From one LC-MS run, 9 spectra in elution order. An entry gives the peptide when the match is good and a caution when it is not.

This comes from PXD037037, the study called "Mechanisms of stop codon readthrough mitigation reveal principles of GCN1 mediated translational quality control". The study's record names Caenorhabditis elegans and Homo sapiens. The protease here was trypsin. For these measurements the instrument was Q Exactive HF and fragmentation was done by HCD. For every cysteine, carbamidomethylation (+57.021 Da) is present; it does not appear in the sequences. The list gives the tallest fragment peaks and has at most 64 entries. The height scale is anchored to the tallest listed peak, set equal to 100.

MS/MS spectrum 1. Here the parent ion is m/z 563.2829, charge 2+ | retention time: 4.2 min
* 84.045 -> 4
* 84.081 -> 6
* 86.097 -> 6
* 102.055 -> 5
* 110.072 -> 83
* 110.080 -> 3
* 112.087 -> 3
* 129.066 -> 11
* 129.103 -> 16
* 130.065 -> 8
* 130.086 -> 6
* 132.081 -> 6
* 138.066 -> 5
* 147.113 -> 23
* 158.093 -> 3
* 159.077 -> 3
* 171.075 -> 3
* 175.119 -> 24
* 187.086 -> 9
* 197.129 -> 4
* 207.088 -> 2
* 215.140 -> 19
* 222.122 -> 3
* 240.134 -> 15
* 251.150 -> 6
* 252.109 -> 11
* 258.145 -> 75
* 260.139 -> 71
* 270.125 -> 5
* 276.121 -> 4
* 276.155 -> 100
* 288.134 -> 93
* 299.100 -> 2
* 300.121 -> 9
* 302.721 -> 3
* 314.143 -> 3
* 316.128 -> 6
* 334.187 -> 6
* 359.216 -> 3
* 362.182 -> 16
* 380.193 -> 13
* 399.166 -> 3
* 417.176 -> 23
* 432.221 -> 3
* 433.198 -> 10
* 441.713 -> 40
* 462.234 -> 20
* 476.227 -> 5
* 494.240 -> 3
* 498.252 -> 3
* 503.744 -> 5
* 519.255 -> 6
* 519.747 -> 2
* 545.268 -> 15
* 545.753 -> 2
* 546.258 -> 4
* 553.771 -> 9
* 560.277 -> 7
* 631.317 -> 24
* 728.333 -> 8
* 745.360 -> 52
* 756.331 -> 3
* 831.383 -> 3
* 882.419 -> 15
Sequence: ELHNAQQER via the M+1 peak (good)
Peak assignments: imm. E-H2O at 84.05; imm. L/I at 86.10; a1+ at 102.06; imm. H at 110.07; imm. R-NH3 at 112.09; y1-NH3+ at 158.09; y1+ at 175.12; a2+ at 215.14; b3-H2O+ at 362.18; b3+ at 380.19; y3+ at 432.22; y7-NH3++ at 433.20; y7++ at 441.71; b4-H2O+ at 476.23; b4+ at 494.24; y8++ at 498.25; precursor-H2O++ at 553.77; y4+ at 560.28; y5+ at 631.32; y6-NH3+ at 728.33; y6+ at 745.36; y7+ at 882.42

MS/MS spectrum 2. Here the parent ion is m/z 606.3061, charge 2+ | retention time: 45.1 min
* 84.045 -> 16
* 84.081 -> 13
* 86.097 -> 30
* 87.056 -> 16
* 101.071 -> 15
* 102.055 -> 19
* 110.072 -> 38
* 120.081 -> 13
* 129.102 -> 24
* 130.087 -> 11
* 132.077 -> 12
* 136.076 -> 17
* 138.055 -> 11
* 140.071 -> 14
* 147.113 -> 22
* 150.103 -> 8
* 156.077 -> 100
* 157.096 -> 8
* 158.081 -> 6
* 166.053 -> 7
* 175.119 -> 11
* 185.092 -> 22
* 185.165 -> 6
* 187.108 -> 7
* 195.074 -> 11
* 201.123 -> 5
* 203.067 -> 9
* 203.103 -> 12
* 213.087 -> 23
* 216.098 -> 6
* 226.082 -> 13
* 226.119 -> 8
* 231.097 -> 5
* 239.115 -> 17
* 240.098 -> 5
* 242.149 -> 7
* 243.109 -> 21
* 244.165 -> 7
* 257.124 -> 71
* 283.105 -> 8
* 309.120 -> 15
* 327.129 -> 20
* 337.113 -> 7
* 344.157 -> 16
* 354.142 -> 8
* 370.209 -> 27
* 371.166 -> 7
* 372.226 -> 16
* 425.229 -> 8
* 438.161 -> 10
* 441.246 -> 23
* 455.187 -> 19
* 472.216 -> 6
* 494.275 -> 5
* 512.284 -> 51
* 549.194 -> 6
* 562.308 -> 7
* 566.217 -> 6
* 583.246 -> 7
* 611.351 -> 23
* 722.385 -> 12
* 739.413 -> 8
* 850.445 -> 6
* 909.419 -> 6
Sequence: ETNQQVAALTH (firm)
Peak assignments: imm. E-H2O at 84.05; imm. L/I at 86.10; imm. N at 87.06; imm. Q at 101.07; a1+ at 102.06; imm. H at 110.07; y1+ at 156.08; a2+ at 203.10; b2-H2O+ at 213.09; int(TN) at 216.10; b2+ at 231.10; y2-H2O+ at 239.12; int(VAA) at 242.15; int(NQ) at 243.11; y2+ at 257.12; b3-H2O+ at 327.13; int(TNQ) at 344.16; y3+ at 370.21; int(NQQ) at 371.17; y8-H2O++ at 425.23; y4+ at 441.25; b4-H2O+ at 455.19; int(TNQQ) at 472.22; y5-H2O+ at 494.28; y5+ at 512.28; b5-H2O+ at 583.25; y6+ at 611.35; y7-NH3+ at 722.39; y7+ at 739.41; y8-NH3+ at 850.45

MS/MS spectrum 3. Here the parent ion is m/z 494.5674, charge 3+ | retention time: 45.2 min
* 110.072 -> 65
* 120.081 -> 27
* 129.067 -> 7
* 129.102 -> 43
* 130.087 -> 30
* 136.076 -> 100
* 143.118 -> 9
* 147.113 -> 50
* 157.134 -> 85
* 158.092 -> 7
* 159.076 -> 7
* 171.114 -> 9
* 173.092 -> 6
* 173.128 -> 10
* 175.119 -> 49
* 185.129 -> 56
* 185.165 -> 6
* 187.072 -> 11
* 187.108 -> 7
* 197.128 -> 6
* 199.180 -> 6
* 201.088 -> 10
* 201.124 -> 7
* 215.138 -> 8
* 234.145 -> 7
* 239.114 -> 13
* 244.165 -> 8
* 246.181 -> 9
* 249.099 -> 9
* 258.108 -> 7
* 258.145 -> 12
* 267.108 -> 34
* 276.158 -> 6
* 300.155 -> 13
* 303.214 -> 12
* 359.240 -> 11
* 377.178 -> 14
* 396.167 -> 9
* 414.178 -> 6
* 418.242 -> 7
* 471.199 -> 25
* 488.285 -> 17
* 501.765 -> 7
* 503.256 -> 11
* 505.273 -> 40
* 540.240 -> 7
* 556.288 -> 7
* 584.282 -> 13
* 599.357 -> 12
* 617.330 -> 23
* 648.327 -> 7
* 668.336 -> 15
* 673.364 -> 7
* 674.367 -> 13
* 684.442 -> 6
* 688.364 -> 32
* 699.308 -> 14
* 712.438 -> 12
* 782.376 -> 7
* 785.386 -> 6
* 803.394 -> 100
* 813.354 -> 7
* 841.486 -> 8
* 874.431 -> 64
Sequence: HEFGLDNYSDRK via the M+1 peak (firm)
Peak assignments: imm. H at 110.07; imm. F at 120.08; y1-H2O+ at 129.10; y1-NH3+ at 130.09; imm. Y at 136.08; y1+ at 147.11; a2+ at 239.11; b2-H2O+ at 249.10; b2+ at 267.11; y2+ at 303.21; b3-H2O+ at 396.17; b3+ at 414.18; y3+ at 418.24; b4+ at 471.20; y4+ at 505.27; a5+ at 556.29; b5+ at 584.28; y5+ at 668.34; b6+ at 699.31; y6+ at 782.38; b7+ at 813.35

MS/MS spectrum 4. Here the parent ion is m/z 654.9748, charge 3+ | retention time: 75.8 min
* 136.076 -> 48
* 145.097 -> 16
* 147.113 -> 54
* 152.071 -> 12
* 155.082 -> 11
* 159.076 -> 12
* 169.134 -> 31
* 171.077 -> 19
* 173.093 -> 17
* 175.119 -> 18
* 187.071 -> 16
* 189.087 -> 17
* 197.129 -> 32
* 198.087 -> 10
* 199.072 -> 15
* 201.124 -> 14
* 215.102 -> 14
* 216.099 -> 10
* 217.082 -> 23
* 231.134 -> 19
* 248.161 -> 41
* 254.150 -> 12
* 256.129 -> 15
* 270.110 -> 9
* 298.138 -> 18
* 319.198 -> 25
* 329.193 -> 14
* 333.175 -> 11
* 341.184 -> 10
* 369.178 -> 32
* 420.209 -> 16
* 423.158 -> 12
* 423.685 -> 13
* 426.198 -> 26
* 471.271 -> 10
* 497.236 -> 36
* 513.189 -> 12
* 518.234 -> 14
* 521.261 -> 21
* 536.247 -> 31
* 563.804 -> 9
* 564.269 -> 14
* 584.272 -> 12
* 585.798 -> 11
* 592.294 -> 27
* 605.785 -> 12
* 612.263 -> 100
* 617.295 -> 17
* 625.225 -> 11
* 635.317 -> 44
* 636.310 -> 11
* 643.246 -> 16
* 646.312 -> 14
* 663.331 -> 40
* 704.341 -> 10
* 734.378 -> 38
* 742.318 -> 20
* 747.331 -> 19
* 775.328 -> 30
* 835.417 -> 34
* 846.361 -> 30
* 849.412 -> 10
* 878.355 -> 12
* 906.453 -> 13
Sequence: CH[+15.9949]DTLVVDTATAAATSGEK (fair)
Peak assignments: y1+ at 147.11; y3+ at 333.18; y4+ at 420.21; y5+ at 521.26; y6+ at 592.29; b5+ at 643.25; y7+ at 663.33; b6+ at 742.32; y9+ at 835.42; y10+ at 906.45

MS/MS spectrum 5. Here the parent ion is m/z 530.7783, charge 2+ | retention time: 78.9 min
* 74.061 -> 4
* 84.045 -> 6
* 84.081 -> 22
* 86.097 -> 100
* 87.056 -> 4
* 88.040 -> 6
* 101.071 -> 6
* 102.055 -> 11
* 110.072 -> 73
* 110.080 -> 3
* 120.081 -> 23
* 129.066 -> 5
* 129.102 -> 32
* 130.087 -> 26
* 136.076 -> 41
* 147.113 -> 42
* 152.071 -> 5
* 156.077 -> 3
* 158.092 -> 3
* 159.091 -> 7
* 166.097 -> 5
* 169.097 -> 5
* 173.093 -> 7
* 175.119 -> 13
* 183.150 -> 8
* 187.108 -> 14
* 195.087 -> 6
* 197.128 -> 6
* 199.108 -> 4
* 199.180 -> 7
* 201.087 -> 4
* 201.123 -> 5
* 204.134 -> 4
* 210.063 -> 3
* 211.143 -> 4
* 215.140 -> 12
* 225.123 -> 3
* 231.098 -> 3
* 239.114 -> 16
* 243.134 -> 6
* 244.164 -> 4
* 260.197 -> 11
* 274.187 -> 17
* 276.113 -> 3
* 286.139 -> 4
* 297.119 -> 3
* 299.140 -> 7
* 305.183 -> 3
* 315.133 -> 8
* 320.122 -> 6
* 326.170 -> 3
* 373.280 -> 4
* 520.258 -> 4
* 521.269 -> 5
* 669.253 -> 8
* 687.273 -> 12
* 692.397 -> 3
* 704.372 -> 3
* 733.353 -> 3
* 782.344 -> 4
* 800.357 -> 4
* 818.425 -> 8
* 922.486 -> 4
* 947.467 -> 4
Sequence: HTEFGDLLK via the M+1 peak (firm)
Peak assignments: imm. T at 74.06; imm. E-H2O at 84.05; imm. K-NH3 at 84.08; imm. L/I at 86.10; imm. D at 88.04; imm. E at 102.06; imm. H at 110.07; imm. F at 120.08; y1-H2O+ at 129.10; y1-NH3+ at 130.09; y1+ at 147.11; int(TE) at 231.10; b2+ at 239.11; y2+ at 260.20; int(GDL) at 286.14; int(FGD) at 320.12; y3+ at 373.28; precursor-H2O++ at 521.27; b6+ at 687.27; y6+ at 692.40; b7-H2O+ at 782.34; b7+ at 800.36; y8+ at 922.49

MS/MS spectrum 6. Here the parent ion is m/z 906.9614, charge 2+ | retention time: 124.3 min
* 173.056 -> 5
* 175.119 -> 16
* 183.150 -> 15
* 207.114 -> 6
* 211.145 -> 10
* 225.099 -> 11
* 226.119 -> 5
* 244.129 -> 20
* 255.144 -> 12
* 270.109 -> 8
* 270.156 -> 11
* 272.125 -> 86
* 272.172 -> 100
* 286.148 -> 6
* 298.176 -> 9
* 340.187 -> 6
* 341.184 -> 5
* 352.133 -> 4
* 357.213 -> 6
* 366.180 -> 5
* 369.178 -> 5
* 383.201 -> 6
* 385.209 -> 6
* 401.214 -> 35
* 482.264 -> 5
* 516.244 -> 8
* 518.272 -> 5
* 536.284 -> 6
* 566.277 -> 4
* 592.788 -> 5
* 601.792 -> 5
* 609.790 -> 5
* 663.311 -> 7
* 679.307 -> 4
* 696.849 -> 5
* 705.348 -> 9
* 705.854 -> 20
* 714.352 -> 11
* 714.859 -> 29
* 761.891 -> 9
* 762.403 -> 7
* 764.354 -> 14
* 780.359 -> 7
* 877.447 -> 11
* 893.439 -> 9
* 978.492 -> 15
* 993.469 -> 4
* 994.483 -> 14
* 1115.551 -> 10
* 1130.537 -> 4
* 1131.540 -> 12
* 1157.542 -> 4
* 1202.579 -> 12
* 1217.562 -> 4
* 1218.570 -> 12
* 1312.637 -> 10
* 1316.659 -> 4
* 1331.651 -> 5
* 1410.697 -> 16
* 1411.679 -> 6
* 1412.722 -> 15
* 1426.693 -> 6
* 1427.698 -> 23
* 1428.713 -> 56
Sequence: GDVLPLSH[+15.9949]TITFDEPR (fair)
Peak assignments: b2+ at 173.06; y1+ at 175.12; int(LP-CO) at 183.15; int(LP) at 211.15; a3+ at 244.13; y2-NH3+ at 255.14; b3+ at 272.13; y2+ at 272.17; int(PLS) at 298.18; a4+ at 357.21; y3-H2O+ at 383.20; b4+ at 385.21; y3+ at 401.21; b5+ at 482.26; y4+ at 516.24; y9++ at 566.28; y10++ at 609.79; y5+ at 663.31; y12-H2O++ at 705.85; y12++ at 714.86; y13-H2O++ at 762.40; y6+ at 764.35; y7+ at 877.45; y8+ at 978.49; y9+ at 1131.54; y10+ at 1218.57; y11+ at 1331.65; y12-H2O+ at 1410.70; y12-NH3+ at 1411.68; b13+ at 1412.72; y12+ at 1428.71

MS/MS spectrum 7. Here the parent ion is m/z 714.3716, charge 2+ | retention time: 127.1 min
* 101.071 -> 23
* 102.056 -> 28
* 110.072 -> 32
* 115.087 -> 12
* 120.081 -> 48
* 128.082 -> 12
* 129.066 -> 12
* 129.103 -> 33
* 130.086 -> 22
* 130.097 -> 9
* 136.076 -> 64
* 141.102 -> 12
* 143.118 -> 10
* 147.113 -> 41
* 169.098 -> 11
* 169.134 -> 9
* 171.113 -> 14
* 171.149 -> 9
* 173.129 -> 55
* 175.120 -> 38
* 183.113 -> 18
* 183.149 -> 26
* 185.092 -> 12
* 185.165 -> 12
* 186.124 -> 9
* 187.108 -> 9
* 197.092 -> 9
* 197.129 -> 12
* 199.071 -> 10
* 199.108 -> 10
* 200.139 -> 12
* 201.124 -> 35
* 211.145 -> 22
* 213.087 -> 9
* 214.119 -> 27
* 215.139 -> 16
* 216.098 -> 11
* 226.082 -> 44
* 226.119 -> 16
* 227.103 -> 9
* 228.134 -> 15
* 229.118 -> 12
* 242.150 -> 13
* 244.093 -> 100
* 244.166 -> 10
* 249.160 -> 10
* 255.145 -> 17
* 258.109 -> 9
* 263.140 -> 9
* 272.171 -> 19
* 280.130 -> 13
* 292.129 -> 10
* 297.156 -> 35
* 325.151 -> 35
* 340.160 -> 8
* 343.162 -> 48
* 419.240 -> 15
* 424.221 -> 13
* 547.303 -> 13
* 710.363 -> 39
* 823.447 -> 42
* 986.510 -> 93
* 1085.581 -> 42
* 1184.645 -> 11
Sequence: ENVVYLYQFPR (firm)
Peak assignments: imm. Q at 101.07; a1+ at 102.06; imm. F at 120.08; imm. Y at 136.08; y1+ at 175.12; int(NV-CO) at 186.12; int(NV) at 214.12; a2+ at 216.10; b2-H2O+ at 226.08; b2+ at 244.09; y2-NH3+ at 255.15; int(VY) at 263.14; y2+ at 272.17; int(YQ) at 292.13; b3-H2O+ at 325.15; b3+ at 343.16; y3+ at 419.24; b4-H2O+ at 424.22; y4+ at 547.30; y5+ at 710.36; y6+ at 823.45; y7+ at 986.51; y8+ at 1085.58; y9+ at 1184.65

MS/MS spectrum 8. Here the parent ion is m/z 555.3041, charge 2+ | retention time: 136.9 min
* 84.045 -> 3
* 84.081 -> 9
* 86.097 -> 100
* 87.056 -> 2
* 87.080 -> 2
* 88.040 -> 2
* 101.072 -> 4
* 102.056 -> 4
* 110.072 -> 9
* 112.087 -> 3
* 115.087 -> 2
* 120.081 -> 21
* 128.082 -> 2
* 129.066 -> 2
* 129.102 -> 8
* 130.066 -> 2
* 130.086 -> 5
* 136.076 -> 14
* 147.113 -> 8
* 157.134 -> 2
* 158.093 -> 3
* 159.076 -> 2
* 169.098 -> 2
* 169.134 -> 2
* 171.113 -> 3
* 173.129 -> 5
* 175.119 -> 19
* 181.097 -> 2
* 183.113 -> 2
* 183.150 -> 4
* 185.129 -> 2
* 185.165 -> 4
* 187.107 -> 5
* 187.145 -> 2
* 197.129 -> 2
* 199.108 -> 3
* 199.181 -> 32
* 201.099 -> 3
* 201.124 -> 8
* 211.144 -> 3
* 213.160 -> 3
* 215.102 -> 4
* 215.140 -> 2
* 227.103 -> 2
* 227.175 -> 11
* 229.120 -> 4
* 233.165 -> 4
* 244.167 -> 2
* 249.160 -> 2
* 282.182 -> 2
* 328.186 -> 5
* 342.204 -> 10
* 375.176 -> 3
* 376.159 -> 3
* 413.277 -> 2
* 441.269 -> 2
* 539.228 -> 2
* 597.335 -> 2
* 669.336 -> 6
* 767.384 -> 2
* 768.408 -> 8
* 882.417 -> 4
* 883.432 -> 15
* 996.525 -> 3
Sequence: ILDVIYW[+31.9898]R (good)
Peak assignments: imm. L/I at 86.10; imm. D at 88.04; imm. R-NH3 at 112.09; imm. Y at 136.08; y1-NH3+ at 158.09; y1+ at 175.12; int(VI-CO) at 185.17; int(DV-CO) at 187.11; a2+ at 199.18; int(LD-CO) at 201.12; int(VI) at 213.16; int(DV) at 215.10; b2+ at 227.18; int(LD) at 229.12; int(LDV) at 328.19; b3+ at 342.20; y2-H2O+ at 375.18; y2-NH3+ at 376.16; a4+ at 413.28; b4+ at 441.27; y3-NH3+ at 539.23; y4+ at 669.34; y5+ at 768.41; y6+ at 883.43; y7+ at 996.53

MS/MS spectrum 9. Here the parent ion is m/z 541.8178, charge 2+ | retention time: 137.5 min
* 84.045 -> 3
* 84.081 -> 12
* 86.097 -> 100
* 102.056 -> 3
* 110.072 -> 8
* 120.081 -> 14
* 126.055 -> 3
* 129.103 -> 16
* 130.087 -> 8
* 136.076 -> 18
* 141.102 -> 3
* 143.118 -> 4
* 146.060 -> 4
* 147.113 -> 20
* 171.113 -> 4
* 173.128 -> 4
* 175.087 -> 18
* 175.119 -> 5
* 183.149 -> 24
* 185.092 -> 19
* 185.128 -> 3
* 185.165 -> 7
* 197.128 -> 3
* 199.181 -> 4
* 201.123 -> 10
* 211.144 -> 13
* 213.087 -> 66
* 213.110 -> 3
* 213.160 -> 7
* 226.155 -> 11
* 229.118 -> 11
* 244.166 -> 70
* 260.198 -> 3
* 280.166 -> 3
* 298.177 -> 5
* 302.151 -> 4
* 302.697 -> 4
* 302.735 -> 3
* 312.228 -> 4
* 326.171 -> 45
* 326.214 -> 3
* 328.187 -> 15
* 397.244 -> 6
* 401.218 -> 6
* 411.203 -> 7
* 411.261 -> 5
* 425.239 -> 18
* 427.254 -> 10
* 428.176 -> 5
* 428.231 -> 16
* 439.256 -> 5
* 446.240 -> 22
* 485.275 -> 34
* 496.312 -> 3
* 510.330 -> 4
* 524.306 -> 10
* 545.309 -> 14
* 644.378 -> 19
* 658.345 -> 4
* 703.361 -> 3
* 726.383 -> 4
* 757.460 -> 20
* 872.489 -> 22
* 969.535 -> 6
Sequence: LPDIVVW[+15.9949]PK (good)
Peak assignments: imm. K-NH3 at 84.08; imm. L/I at 86.10; y1-H2O+ at 129.10; y1-NH3+ at 130.09; y1+ at 147.11; a2+ at 183.15; int(PD-CO) at 185.09; int(IV-CO) at 185.17; int(DI-CO) at 201.12; b2+ at 211.14; int(PD) at 213.09; int(IV) at 213.16; y2-H2O+ at 226.16; int(DI) at 229.12; y2+ at 244.17; a3+ at 298.18; int(VW[+15.9949]) at 302.15; int(IVV) at 312.23; b3+ at 326.17; int(DIV) at 328.19; int(VVW[+15.9949]) at 401.22; a4+ at 411.26; int(PDIV) at 425.24; int(DIVV) at 427.25; y7-NH3++ at 428.23; b4+ at 439.26; y3+ at 446.24; y8++ at 485.28; int(PDIVV) at 524.31; y4+ at 545.31; y5+ at 644.38; int(PDIVVW[+15.9949]) at 726.38; y6+ at 757.46; y7+ at 872.49; y8+ at 969.54